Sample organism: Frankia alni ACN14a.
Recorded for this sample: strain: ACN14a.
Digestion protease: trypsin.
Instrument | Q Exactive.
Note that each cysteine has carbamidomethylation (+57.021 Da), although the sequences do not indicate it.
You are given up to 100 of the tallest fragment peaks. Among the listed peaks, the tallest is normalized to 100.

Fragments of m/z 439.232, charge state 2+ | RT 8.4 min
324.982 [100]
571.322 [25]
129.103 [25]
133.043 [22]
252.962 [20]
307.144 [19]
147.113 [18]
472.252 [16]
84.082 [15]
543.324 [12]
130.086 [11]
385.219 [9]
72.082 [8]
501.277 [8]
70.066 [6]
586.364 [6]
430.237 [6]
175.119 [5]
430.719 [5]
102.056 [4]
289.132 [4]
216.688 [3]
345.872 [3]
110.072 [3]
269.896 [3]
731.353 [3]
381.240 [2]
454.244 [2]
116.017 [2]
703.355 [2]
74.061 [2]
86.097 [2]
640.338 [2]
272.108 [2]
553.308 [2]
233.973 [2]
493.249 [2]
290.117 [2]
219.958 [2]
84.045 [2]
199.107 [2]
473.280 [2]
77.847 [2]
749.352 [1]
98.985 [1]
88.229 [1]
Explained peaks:
147.113: y1 +K
307.144: y2 +C
493.249: y4 +SV
385.219: b3 +RID
472.252: b4 +S
571.322: b5 +V
731.353: b6 +C
129.103: y1-H2O
130.086: y1-NH3
289.132: y2-H2O
290.117: y2-NH3
454.244: b4-H2O
553.308: b5-H2O
543.324: a5
703.355: a6
430.719: parent-NH3++
72.082: imm V
84.082: imm K-NH3
86.097: imm L/I
133.043: imm C(cam)
Likeliest peptide: RIDSVCK (confidence 0.99)
Modified residues: only the fixed ones
Molecular formula: C35H64N12O12S
Explained intensity: 52%
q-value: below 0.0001
Protein match: NADH:ubiquinone reductase (non-electrogenic) (ndh, Q0RQ99)
Protein positions: 278-284
Taxon: Frankia alni